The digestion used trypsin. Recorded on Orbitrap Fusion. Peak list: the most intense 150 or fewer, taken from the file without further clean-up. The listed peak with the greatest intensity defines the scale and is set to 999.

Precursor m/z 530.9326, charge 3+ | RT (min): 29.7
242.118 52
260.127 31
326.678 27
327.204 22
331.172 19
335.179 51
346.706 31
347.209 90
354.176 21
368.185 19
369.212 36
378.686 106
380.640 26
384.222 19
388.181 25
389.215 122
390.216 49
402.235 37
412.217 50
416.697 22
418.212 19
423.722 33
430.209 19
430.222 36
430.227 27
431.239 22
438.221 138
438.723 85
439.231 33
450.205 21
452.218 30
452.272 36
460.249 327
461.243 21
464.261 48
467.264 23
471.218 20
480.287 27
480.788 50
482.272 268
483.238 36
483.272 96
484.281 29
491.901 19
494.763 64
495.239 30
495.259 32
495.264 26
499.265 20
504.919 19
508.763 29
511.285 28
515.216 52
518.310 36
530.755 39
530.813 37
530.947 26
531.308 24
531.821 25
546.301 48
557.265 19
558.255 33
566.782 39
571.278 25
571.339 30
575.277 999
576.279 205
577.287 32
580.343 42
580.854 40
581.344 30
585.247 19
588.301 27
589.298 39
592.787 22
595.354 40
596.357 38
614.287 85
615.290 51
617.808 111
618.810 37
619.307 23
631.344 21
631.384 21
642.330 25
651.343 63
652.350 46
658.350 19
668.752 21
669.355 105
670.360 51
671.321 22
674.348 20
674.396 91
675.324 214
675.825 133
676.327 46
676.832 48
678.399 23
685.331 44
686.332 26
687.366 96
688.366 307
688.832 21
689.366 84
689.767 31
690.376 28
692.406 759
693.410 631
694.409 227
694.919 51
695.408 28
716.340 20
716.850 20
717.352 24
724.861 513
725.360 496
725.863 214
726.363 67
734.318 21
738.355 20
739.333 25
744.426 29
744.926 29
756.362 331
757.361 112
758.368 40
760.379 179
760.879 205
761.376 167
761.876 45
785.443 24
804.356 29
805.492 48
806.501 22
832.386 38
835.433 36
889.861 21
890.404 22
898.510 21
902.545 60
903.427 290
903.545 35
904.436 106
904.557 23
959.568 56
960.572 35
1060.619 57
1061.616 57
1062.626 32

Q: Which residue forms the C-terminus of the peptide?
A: Arginine, R.

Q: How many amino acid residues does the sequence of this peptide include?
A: Its length is 14 residues.

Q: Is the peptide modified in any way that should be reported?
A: None.

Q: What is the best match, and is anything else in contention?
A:
1) AAVDRQDFLDAVDR (near certain, 99%)

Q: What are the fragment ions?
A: b7²⁺ (378.686); y3 (389.215); y3 13C (390.216); y7²⁺ (418.212); b8²⁺ (452.218); y4 (460.249); int. VDRQ (499.265); b9²⁺ (508.763); y5-H2O (557.265); y5-NH3 (558.255); y5 (575.277); y5 13C (576.279); y5 13C2 (577.287); b11-H2O²⁺ (592.787); y10²⁺ (617.808); b12-H2O²⁺ (642.330); y11²⁺ (675.324); y11²⁺ 13C (675.825); y11²⁺ 13C2 (676.327); y11²⁺ 13C3 (676.832); y6 (688.366); y6 13C (689.366); y6 13C2 (690.376); y12-NH3²⁺ (716.340); y12²⁺ (724.861); y12²⁺ 13C (725.360); y12²⁺ 13C2 (725.863); y12²⁺ 13C3 (726.363); b7-H2O (738.355); b7-NH3 (739.333); b7 (756.362); b7 13C (757.361); b7 13C2 (758.368); y13²⁺ (760.379); y13²⁺ 13C (760.879); y13²⁺ 13C2 (761.376); y13²⁺ 13C3 (761.876); y7 (835.433); b8 (903.427); b8 13C (904.436)
Likely co-fragmented peptide: TTGAVVTGPIPLPTHK, 3+, precursor 530.30. Ions: b5 (430.227); y4 (482.272); y5 (595.354); b8 (687.366); y6 (692.406); y7 (805.492); y8 (902.545); y9 (959.568); y10 (1060.619)